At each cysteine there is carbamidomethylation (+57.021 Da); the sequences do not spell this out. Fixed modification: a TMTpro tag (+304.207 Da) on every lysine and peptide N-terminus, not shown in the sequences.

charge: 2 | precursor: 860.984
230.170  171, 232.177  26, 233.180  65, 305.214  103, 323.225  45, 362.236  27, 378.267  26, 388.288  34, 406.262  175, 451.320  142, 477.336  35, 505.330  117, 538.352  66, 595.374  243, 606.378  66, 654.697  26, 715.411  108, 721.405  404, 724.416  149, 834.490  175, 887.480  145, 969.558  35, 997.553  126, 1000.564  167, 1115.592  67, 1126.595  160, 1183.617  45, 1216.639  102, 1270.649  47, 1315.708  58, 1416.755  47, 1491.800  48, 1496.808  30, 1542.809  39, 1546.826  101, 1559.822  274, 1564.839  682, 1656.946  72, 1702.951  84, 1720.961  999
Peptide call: TVTDLYEGSK
Confidence: near certain, 99%
Theoretical neutral mass: 1719.9540 Da | Explained intensity: 66% | Backbone bonds with an ion: 9 of 9 | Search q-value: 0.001 | Protein match: Titin (TTN, A0A9F5I8Y1) | Precursor neutral mass: 1719.953 Da | Cleavage: one end was not made by the enzyme
Fragment ions:
intact tag: 305.214
a1: 378.267
b1: 406.262
y1: 451.320
a2: 477.336
b2: 505.330
y2: 538.352
y3: 595.374
b3: 606.378
b4: 721.405
y4: 724.416
b5: 834.490
y5: 887.480
a6: 969.558
b6: 997.553
y6: 1000.564
y7: 1115.592
b7: 1126.595
b8: 1183.617
y8: 1216.639
b9: 1270.649
y9: 1315.708
precursor: 1720.961

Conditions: Sample origin: Python bivittatus. Conditions of this sample: material: heart ventricle tissue; mixed: pooled feeding timepoints (TMT multiplex). The digesting enzyme was trypsin. For these measurements the instrument was Q Exactive HF-X. Charge deconvolution was applied to those fragments whose charge was readable.